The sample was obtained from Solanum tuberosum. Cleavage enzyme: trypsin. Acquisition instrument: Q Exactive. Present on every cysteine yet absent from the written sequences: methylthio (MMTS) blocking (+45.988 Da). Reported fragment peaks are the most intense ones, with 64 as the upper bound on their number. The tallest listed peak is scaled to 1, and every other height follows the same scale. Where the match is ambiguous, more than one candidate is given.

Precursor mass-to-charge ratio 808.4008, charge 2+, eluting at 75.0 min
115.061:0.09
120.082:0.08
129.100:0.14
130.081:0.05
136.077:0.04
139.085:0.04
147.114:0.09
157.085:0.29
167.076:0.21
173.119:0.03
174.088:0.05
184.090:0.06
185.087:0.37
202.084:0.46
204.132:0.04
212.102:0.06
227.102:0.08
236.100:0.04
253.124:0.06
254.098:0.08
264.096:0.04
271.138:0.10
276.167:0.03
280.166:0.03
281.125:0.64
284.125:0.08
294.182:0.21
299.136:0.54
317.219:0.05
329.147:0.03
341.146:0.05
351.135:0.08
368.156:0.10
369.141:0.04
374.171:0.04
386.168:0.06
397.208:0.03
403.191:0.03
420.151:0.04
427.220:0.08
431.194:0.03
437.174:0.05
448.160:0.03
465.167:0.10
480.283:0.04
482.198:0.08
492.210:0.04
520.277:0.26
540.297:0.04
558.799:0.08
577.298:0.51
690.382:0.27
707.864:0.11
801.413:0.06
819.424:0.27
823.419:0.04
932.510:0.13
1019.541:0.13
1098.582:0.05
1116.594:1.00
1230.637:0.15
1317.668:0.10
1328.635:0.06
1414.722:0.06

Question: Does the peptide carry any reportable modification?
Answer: No, nothing to report.

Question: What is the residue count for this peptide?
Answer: Residues: 15.

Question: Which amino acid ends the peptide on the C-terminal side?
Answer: The residue is lysine (K).

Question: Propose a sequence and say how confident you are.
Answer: SNPSNPSIELGPEFK (confidence 99%)

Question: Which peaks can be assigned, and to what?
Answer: 1116.594 = y10, 281.125 = b3-H2O, 299.136 = b3, 577.298 = y5, 202.084 = b2, 819.424 = y7, 690.382 = y6, 520.277 = y4, 294.182 = y2, 1230.637 = y11, 1019.541 = y9, 932.510 = y8, 707.864 = y13++, 368.156 = b4-H2O, 1317.668 = y12, 271.138 = a3, 147.114 = y1, 482.198 = b5-H2O, 558.799 = y10++, 284.125 = internal-GPE, 227.102 = internal-PE, 120.082 = imm(F), 427.220 = internal-PSIE, 801.413 = y7-H2O, 1414.722 = y13, 386.168 = b4, 212.102 = internal-NP, 1098.582 = y10-H2O, 174.088 = a2, 374.171 = internal-PEF, 369.141 = b4-NH3, 397.208 = internal-ELGP, 431.194 = internal-GPEF